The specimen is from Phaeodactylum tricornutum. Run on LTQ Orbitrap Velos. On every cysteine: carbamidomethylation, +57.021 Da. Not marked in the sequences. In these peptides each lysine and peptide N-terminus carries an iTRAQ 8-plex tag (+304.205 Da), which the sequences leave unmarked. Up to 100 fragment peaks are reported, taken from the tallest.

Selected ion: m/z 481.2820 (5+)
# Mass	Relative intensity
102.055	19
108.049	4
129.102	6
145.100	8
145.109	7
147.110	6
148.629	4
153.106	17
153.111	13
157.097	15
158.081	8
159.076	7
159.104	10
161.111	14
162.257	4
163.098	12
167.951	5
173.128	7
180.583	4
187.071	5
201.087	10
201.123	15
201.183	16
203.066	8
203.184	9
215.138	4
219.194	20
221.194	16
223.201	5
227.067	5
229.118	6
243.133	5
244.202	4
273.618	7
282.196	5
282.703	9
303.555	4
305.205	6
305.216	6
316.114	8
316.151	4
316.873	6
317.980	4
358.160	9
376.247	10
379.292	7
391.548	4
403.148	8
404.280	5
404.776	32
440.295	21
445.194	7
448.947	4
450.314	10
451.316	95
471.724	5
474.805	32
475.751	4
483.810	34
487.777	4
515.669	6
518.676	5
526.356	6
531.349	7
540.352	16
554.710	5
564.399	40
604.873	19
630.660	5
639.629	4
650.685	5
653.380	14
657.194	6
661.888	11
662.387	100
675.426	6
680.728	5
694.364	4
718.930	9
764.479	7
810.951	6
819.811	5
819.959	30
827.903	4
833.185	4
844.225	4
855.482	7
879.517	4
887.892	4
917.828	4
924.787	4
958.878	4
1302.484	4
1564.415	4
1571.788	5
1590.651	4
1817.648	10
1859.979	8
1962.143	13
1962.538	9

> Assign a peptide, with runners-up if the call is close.
  AKASIEDLSDAELK 99%

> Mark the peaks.
102.06 (Imm-E), 159.08 (int AS), 173.13 (int SI-CO), 187.07 (int DA), 201.09 (int AE), 201.12 (int SI), 203.07 (int SD), 215.14 (int IE-CO), 229.12 (int DL), 243.13 (int IE), 282.70 (y2 2+), 305.22 (tag ion), 316.11 (int DAE), 316.15 (int DLS), 358.16 (int IED), 376.25 (b1), 403.15 (int SDAE), 404.78 (b2 2+), 440.30 (b3 2+), 445.19 (int SIED), 451.32 (y1), 474.81 (b4-H2O 2+), 483.81 (b4 2+), 531.35 (b5-H2O 2+), 540.35 (b5 2+), 564.40 (y2), 604.87 (b6 2+), 653.38 (b7-H2O 2+), 662.39 (b7 2+), 675.43 (y3-H2O), 718.93 (b8 2+), 764.48 (y4), 810.95 (b10-H2O 2+), 819.96 (b10 2+), 855.48 (b11 2+)

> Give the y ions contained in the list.
y1, y2 and y4.

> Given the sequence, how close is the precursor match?
The error is -4.0 ppm, given a calculated m/z of 481.2839.

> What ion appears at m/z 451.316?
The peak at m/z 451.316 is y1: the last residue (K), charge 1+.

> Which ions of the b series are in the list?
b1, b2, b3, b4, b5, b6, b7, b8, b10 and b11.